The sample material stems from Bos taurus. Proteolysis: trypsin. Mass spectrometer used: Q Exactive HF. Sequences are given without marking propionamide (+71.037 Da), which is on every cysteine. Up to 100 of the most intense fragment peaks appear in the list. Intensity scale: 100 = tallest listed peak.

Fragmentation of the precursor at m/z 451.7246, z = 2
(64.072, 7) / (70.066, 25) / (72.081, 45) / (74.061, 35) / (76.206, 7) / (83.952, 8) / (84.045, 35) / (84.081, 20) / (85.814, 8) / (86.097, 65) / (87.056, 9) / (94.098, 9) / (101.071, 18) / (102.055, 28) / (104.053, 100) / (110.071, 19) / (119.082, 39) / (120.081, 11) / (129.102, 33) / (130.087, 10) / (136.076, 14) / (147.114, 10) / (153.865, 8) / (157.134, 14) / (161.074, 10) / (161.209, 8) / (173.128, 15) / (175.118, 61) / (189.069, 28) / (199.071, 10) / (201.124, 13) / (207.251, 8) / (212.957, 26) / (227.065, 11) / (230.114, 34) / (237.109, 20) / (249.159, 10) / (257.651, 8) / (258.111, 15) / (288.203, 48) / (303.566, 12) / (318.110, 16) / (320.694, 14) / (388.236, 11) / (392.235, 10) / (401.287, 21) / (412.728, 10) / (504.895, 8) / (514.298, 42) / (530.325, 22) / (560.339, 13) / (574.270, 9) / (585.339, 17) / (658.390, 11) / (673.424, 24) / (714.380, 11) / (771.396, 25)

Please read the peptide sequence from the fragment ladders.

The precursor is at m/z 451.7246, its charge is 2+, and its neutral mass is 901.435 Da.

Reading the y ions from the C-terminus, with water plus a proton (19.018) as the start:
y1 175.118: +156.100 = R
y2 288.203: +113.085 = L/I
y4 514.298: +226.095 = tentatively E + P, order unknown
y5 585.339: +71.041 = A
y6 714.380: +129.041 = E
y7 771.396: +57.016 = G
Spacing between the final y ion and MH+: 131.05 = M

Reading the b ions from the N-terminus, with a proton (1.007) as the start:
b2 189.069: +188.062 = tentatively G + M, or S + T, order unknown
b3 318.110: +129.041 = E

These steps get as far as MGEA<gap 226.095>LR, leaving the gaps open. L stands for leucine or isoleucine, which have the same mass.

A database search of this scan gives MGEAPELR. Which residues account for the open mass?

PE accounts for the 226.095 gap (calc. 226.095).
Its calculated mass is 901.433 Da, and the precursor gives 901.435.

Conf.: 0.99
Fragment assignments:
70.066: imm. P
84.045: imm. E-H2O
86.097: imm. L/I
102.055: imm. E
104.053: imm. M
161.074: a2
175.118: y1
189.069: b2
257.651: y4²⁺
288.203: y2
318.110: b3
514.298: y4
585.339: y5
714.380: y6
771.396: y7